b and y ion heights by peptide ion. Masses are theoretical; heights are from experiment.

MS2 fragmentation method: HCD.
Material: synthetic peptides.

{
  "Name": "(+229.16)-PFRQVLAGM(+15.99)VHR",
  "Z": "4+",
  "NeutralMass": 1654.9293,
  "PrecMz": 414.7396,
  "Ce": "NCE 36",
  "peak_list": [[156.593,170,"y2(2+)"],[175.119,849,"y1"],[206.127,150,"y3(2+)"],[279.644,20,"y4(2+)"],[308.155,30,"y5(2+)"],[312.178,719,"y2"],[315.700,250,"b3(2+)"],[327.223,10,"b1"],[343.674,10,"y6(2+)"],[379.729,579,"b4(2+)"],[411.246,539,"y3"],[429.263,729,"b5(2+)"],[474.291,80,"b2"],[485.805,579,"b6(2+)"],[521.324,400,"b7(2+)"],[549.835,999,"b8(2+)"],[615.303,30,"y5"],[623.352,110,"b9(2+)"],[630.393,60,"b3"],[686.340,40,"y6"],[741.416,80,"b11(2+)"],[758.451,30,"b4"],[857.519,70,"b5"],[970.604,20,"b6"],[1098.662,70,"b8"]]
}

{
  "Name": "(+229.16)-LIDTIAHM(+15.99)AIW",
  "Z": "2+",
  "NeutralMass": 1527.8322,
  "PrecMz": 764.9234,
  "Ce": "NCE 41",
  "peak_list": [[205.097,40,"y1"],[318.181,30,"y2"],[343.254,140,"b1"],[456.338,90,"b2"],[497.300,589,"b7(2+)"],[570.818,230,"b8(2+)"],[571.365,310,"b3"],[606.336,30,"b9(2+)"],[672.413,500,"b4"],[785.497,440,"b5"],[856.534,999,"b6"],[993.593,20,"b7"]]
}

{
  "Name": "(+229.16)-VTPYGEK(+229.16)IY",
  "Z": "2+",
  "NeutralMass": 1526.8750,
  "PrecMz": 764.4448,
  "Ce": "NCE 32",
  "peak_list": [[329.239,679,"b1"],[430.286,639,"b2"],[549.805,30,"y7(2+)"],[600.329,30,"y8(2+)"],[617.366,370,"b7(2+)"],[652.423,250,"y3"],[673.908,280,"b8(2+)"],[690.402,100,"b4"],[747.424,50,"b5"],[781.466,70,"y4"],[838.487,280,"y5"],[876.466,180,"b6"],[1001.551,150,"y6"],[1098.603,999,"y7"],[1199.651,509,"y8"]]
}

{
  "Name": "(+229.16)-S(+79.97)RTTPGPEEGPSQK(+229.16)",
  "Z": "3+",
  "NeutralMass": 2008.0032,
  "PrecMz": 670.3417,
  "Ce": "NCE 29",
  "peak_list": [[344.713,340,"y4(2+)"],[373.224,200,"y5(2+)"],[376.276,380,"y1"],[378.186,60,"b4(2+)"],[397.169,50,"b1"],[455.223,190,"b6(2+)"],[503.750,40,"b7(2+)"],[504.334,150,"y2"],[550.793,230,"y8(2+)"],[568.271,270,"b8(2+)"],[591.366,180,"y3"],[627.830,999,"y10(2+)"],[632.792,529,"b9(2+)"],[654.317,100,"b3"],[661.303,539,"b10(2+)"],[678.354,90,"y11(2+)"],[688.419,410,"y4"],[745.441,619,"y5"],[755.365,150,"b4"],[806.928,100,"y13(2+)"],[874.483,160,"y6"],[1100.578,70,"y8"],[1157.600,60,"y9"],[1254.653,90,"y10"]]
}

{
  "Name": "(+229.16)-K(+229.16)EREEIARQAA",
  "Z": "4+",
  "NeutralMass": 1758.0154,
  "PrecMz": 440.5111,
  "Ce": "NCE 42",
  "peak_list": [[161.092,255,"y2"],[289.151,51,"y3"],[291.529,173,"b3(3+)"],[294.218,336,"b1(2+)"],[334.543,71,"b4(3+)"],[358.739,357,"b2(2+)"],[377.557,999,"b5(3+)"],[415.252,265,"b6(3+)"],[438.931,459,"b7(3+)"],[445.252,459,"y4"],[490.965,306,"b8(3+)"],[501.311,82,"b4(2+)"],[516.289,856,"y5"],[522.283,173,"y9(2+)"],[565.832,469,"b5(2+)"],[622.374,214,"b6(2+)"],[629.373,489,"y6"],[657.893,367,"b7(2+)"],[735.943,102,"b8(2+)"],[758.416,224,"y7"],[887.458,133,"y8"]]
}

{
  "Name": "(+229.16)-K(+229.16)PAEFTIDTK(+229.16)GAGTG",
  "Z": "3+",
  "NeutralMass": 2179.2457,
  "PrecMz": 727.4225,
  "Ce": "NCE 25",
  "peak_list": [[177.087,40,"y2"],[294.218,266,"b1(2+)"],[362.167,93,"y5"],[442.784,320,"b4(2+)"],[516.318,306,"b5(2+)"],[524.795,53,"y9(2+)"],[566.842,533,"b6(2+)"],[587.428,173,"b1"],[623.384,559,"b7(2+)"],[680.897,999,"b8(2+)"],[719.425,133,"y6"],[731.421,120,"b9(2+)"],[797.420,107,"y14(2+)"],[820.473,386,"y7"],[884.561,40,"b4"],[910.050,186,"b10(2+)"],[935.500,333,"y8"],[974.080,53,"b12(2+)"],[1048.584,147,"y9"],[1132.677,40,"b6"],[1149.631,107,"y10"],[1296.700,67,"y11"]]
}